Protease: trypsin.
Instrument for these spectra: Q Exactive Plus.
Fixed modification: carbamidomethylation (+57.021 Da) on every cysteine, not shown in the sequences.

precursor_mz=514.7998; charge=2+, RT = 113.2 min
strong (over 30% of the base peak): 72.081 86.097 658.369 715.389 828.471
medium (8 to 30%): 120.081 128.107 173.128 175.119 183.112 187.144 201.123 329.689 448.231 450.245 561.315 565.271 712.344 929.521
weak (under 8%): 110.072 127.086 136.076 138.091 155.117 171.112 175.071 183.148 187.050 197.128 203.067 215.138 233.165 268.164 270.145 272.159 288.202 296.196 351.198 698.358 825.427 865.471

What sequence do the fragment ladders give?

Charge 2+ and m/z 514.7998 put the neutral mass of the precursor at 1027.585 Da.

y series, C-terminal end first, starting from the mass of water plus a proton (19.018):
y1 175.119: +156.101 = R
y2 288.202: +113.083 = L/I
y3 448.231: +160.029 = C(+57.02)
y4 561.315: +113.084 = L/I
y5 658.369: +97.054 = P
y6 715.389: +57.020 = G
y7 828.471: +113.082 = L/I
y8 929.521: +101.050 = T
Last y ion to whole peptide (MH+): 99.07 = V

We match the spectrum to VTIGPLCIR, calculated mass 1027.585 Da. The mass differences alone cannot distinguish L from I.

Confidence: near certain
Fragment assignments:
imm. V	72.081
imm. L/I	86.097
internal IG	171.112
a2	173.128
y1	175.119
b2-H2O	183.112
internal TI-CO	187.144
internal TI-H2O	197.128
b2	201.123
internal TI	215.138
internal IGP	268.164
internal TIG	272.159
y2	288.202
b3-H2O	296.196
y5^2	329.689
y3	448.231
y4	561.315
y5	658.369
y6-NH3	698.358
y6	715.389
y7	828.471
y8	929.521